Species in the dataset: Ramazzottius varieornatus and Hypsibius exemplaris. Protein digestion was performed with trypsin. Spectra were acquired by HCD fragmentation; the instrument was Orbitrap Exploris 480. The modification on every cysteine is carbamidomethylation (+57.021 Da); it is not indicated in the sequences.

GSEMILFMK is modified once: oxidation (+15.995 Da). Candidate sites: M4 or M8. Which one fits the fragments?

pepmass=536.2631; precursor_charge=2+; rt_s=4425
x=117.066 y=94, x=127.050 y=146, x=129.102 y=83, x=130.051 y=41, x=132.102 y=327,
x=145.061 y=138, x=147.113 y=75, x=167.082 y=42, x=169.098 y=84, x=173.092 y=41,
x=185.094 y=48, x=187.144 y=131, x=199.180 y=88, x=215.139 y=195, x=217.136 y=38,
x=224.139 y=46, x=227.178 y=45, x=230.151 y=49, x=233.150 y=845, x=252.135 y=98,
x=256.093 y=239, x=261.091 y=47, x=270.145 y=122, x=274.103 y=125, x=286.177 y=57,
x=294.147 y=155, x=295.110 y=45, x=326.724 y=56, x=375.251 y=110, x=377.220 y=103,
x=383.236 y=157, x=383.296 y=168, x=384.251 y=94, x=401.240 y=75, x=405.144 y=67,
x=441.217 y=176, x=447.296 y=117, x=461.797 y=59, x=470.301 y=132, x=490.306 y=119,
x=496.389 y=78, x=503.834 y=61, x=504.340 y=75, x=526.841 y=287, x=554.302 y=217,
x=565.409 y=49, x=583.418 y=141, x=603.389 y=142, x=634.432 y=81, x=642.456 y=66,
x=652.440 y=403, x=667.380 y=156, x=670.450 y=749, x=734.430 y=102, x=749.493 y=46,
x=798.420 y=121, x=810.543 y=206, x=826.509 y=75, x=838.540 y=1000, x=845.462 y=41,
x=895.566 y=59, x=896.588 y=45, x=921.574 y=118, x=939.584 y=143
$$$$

Assigned site M8: GSEMILFM[Oxidation]K. Supporting ion data: y3 at 441.217, y4 at 554.302 and y5 at 667.380. Fit: M8, not M4.

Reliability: secure
Matched peaks: 117.066 a2, 127.050 b2-H2O, 129.102 y1-H2O, 145.061 b2, 147.113 y1, 230.151 y2-CH4SO, 256.093 b3-H2O, 274.103 b3, 294.147 y2, 377.220 y3-CH4SO, 405.144 b4, 441.217 y3, 490.306 y4-CH4SO, 554.302 y4, 603.389 y5-CH4SO, 667.380 y5, 734.430 y6-CH4SO, 798.420 y6